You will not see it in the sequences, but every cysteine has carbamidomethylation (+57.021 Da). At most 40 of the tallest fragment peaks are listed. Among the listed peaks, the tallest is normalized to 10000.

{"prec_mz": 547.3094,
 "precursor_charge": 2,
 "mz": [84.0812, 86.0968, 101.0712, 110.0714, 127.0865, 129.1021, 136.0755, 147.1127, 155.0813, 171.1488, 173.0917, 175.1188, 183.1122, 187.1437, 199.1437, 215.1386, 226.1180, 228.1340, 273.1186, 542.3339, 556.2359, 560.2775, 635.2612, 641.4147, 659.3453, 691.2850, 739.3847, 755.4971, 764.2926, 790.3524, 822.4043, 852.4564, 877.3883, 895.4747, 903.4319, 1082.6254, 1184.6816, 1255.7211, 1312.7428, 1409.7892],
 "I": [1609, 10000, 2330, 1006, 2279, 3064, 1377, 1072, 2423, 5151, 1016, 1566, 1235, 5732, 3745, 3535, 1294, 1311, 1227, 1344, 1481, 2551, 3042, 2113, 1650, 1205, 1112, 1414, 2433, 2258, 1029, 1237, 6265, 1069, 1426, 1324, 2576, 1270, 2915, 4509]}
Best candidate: not identified
Measured neutral mass: 1092.604 Da

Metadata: Source species: Pseudomonas aeruginosa BWHPSA046. The sample: strain: PAO1; material: total cell lysate; extract: streptavidin enrichment of desthiobiotin-clicked proteins. enzyme=trypsin. The mass spectrometer was Q Exactive Plus. Fragment peaks have been charge-reduced to 1+ wherever their charge could be determined.